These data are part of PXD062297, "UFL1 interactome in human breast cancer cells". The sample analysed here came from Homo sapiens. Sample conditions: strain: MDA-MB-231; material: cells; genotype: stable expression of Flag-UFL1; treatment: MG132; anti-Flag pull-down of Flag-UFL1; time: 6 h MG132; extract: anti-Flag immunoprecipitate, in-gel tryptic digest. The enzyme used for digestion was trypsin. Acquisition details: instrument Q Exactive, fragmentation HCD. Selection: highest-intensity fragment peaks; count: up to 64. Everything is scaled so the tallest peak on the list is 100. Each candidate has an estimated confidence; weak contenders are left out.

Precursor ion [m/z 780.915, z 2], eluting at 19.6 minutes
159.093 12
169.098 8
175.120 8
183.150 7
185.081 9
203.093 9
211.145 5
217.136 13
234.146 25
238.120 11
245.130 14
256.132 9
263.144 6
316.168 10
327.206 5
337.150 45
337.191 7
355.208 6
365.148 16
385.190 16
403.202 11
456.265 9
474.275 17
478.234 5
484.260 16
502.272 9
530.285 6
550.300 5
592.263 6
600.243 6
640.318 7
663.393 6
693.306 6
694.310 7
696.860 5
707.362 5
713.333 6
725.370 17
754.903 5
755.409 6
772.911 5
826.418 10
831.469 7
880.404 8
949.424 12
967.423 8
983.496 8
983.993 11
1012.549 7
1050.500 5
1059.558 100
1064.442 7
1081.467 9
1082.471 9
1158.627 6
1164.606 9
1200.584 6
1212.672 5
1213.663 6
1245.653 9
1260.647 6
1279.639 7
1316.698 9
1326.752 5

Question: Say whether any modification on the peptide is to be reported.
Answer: No modification to report.

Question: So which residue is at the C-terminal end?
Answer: K, that is, lysine.

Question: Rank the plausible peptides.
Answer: FPASVPMGAQDLISK
Est. probability: 0.99
Not ruled out: none

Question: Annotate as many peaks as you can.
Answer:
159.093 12 none
169.098 8 none
175.120 8 none
183.150 7 none
185.081 9 none
203.093 9 none
211.145 5 none
217.136 13 a2
234.146 25 y2
238.120 11 internal-PAS-18
245.130 14 b2
256.132 9 internal-PAS
263.144 6 none
316.168 10 b3
327.206 5 none
337.150 45 none
337.191 7 none
355.208 6 none
365.148 16 none
385.190 16 b4-18
403.202 11 b4
456.265 9 none
474.275 17 a5
478.234 5 none
484.260 16 b5-18
502.272 9 b5
530.285 6 y10^2+
550.300 5 none
592.263 6 none
600.243 6 none
640.318 7 none
663.393 6 none
693.306 6 none
694.310 7 none
696.860 5 none
707.362 5 none
713.333 6 none
725.370 17 none
754.903 5 none
755.409 6 none
772.911 5 none
826.418 10 none
831.469 7 y8
880.404 8 none
949.424 12 none
967.423 8 none
983.496 8 none
983.993 11 none
1012.549 7 none
1050.500 5 none
1059.558 100 y10
1064.442 7 none
1081.467 9 none
1082.471 9 none
1158.627 6 y11
1164.606 9 none
1200.584 6 none
1212.672 5 none
1213.663 6 none
1245.653 9 y12
1260.647 6 none
1279.639 7 none
1316.698 9 y13
1326.752 5 none

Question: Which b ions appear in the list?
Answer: b2, b3, b4 and b5.